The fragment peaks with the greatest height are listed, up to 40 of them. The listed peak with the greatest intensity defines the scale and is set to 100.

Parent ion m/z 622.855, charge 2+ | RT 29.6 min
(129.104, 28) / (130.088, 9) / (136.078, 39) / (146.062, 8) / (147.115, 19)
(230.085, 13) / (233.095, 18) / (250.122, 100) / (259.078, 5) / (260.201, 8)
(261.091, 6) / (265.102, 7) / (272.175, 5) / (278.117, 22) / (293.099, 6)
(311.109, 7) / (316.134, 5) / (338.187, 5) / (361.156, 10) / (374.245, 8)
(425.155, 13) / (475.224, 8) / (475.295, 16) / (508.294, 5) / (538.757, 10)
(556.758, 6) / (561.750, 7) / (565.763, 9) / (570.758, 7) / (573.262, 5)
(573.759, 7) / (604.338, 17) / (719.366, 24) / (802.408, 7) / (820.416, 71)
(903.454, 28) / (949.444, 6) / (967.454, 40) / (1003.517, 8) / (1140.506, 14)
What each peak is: {"147.115": "y1", "1003.517": "y9", "130.088": "y1-NH3"}
Interpretation: KLVSDQNALEK
Estimated confidence: 0.60
Observed mass: 1243.695 Da

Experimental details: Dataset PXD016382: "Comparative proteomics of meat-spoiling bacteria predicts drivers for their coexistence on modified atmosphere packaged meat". The protein sample was treated with trypsin for digestion. The spectra come from Q Exactive HF-X, and fragmentation was by HCD.